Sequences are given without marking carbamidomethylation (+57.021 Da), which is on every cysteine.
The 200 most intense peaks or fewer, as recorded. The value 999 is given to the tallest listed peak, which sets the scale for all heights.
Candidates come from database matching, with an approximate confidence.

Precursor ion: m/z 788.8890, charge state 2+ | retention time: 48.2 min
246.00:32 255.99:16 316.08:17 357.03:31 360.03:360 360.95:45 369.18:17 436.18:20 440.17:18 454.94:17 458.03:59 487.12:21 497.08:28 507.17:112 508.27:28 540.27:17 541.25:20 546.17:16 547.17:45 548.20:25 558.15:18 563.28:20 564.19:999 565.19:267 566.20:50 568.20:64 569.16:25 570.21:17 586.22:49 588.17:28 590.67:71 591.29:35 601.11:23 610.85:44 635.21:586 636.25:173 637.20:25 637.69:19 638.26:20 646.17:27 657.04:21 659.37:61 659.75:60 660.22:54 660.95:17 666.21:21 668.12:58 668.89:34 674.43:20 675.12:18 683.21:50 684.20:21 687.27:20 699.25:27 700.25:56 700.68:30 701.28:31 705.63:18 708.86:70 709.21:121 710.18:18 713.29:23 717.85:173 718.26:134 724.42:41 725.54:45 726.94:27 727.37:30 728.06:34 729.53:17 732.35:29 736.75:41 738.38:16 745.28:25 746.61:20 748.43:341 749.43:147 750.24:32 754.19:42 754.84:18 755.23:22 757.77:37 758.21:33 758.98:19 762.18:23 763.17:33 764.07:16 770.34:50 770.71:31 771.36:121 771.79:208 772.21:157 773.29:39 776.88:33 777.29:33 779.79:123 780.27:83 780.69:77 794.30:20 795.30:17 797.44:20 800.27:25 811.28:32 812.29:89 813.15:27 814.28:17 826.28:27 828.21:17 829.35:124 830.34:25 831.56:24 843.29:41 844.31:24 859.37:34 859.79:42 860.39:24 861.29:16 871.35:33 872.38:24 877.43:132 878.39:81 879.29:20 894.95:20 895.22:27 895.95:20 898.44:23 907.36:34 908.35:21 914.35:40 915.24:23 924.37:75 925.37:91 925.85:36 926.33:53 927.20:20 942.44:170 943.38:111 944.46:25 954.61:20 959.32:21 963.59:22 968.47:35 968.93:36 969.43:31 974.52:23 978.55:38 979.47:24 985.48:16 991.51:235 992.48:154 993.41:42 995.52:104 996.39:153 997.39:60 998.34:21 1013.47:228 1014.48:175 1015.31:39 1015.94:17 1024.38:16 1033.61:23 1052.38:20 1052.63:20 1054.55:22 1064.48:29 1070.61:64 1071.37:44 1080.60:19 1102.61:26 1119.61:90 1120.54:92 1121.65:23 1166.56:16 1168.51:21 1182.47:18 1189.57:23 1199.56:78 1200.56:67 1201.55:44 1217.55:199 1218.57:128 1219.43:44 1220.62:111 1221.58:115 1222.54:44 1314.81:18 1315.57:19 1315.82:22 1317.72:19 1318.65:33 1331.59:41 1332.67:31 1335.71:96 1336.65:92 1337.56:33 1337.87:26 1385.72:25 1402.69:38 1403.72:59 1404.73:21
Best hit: AAVDTQNELAGFNAR
Assignment confidence: very high, 99%
PTMs: none
Mass error: -0.4 ppm
Bonds covered: 13 of 14
Neutral mass: 1575.763 Da
Matched peaks:
ion	m/z
y3	360.03
y3 isotope	360.95
y4	507.17
y4 isotope	508.27
y5	564.19
y5 isotope	565.19
b6-H2O	568.20
b6	586.22
y6	635.21
y6 isotope	636.25
b7	700.25
y13++	717.85
y7	748.43
y7 isotope	749.43
prec-H2O++	779.79
b8-NH3	812.29
b8-NH3 isotope	813.15
b8	829.35
b8 isotope	830.34
y8	877.43
y8 isotope	878.39
b9-NH3	925.37
b9	942.44
b9 isotope	943.38
y9	991.51
y9 isotope	992.48
b10-H2O	995.52
b10-NH3	996.39
b10-NH3 isotope	997.39
b10	1013.47
b10 isotope	1014.48
y10	1119.61
b12-H2O	1199.56
b12	1217.55
b12 isotope	1218.57
y11	1220.62
b13	1331.59
b13 isotope	1332.67
y12	1335.71
y12 isotope	1336.65
b14	1402.69

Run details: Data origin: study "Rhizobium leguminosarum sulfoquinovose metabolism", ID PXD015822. Species of origin: Rhizobium cf. leguminosarum. The sample: material: whole cell lysate; treatment: sulfoquinovose. Protease used: trypsin. How were the spectra acquired? On LTQ Orbitrap Elite, using CID. Fragments were measured at unit resolution, so match them within 0.5 m/z.